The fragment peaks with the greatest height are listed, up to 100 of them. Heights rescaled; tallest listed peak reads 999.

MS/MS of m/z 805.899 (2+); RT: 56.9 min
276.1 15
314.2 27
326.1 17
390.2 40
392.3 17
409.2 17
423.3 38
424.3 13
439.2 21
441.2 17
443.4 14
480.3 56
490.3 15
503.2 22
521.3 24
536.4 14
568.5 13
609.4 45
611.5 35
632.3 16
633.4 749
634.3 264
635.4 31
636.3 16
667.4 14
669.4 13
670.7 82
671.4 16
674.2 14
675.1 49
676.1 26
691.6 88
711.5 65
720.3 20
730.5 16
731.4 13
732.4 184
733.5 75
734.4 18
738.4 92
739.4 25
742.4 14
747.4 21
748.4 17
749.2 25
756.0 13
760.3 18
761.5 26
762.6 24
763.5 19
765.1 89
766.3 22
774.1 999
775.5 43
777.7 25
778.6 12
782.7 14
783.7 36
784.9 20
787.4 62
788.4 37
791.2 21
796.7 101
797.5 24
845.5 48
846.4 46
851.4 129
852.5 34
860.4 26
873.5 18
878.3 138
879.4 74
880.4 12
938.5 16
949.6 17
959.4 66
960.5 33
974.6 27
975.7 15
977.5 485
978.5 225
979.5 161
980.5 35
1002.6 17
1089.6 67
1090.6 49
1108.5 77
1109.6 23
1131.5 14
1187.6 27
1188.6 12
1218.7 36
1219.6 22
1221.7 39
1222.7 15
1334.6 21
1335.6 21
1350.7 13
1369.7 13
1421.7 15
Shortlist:
1. [Acetyl]-M[Oxidation]AELEKLEEAFSR (40%)
Observed mass: 1609.783 Da
Ion assignments: b3 at 390.2, y4 at 480.3, b4 at 503.2, y5 at 609.4, y10(2+) at 611.5, y12(2+) at 711.5, y6-18 at 720.3, a6 at 732.4, y6 at 738.4, y6 M+1 at 739.4, precursor-18(2+) at 796.7, a7 at 845.5, y7 at 851.4, y7 M+1 at 852.5, y8 at 979.5, y8 M+1 at 980.5, y9 at 1108.5, y9 M+1 at 1109.6, y10 at 1221.7, y10 M+1 at 1222.7

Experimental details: Conditions of this sample: run type: standard; material: synthetic tryptic peptide pool. These are CID spectra acquired on Orbitrap Fusion ETD. Expect fragment mass errors of up to 0.5 m/z. The sample consists of synthetic peptides.